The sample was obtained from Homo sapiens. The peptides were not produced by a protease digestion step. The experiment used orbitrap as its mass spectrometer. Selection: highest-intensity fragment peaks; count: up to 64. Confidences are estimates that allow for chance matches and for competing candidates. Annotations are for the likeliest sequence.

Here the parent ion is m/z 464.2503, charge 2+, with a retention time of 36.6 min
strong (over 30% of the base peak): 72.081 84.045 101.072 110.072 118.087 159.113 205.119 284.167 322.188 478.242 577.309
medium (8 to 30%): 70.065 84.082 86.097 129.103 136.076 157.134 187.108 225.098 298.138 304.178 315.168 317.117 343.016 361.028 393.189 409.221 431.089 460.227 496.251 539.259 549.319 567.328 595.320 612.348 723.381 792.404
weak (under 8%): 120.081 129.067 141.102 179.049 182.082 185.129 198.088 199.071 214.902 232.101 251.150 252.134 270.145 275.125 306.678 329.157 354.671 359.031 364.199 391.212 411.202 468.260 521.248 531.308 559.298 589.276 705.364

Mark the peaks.
118.087  y(1) +V
205.119  y(2) +S
185.129  b(2) +AL
322.188  b(3) +H
409.221  b(4) +S
496.251  b(5) +S
595.320  b(6) +V
723.381  b(7) +Q
187.108  y(2)-H2O
315.168  y(3)-H2O
304.178  b(3)-H2O
391.212  b(4)-H2O
478.242  b(5)-H2O
577.309  b(6)-H2O
705.364  b(7)-H2O
792.404  b(8)-H2O
157.134  a(2)
468.260  a(5)
567.328  a(6)
225.098  internal HS
251.150  internal LH
411.202  internal HSSV
72.081  imm(V)
84.045  imm(Q-NH3)
86.097  imm(L/I)
101.072  imm(Q)
110.072  imm(H)

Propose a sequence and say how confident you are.
ALHSSVQSV
Estimated probability: 0.99

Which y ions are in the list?
y1 and y2.

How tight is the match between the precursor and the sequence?
Error +4.2 ppm vs. calculated m/z 464.2483.

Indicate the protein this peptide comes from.
Endogenous retrovirus group K member 24 Env polyprotein (ERVK-24, P61566), residues 379 to 387 (shared; other genes: 8).

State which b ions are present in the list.
b2, b3, b4, b5, b6 and b7.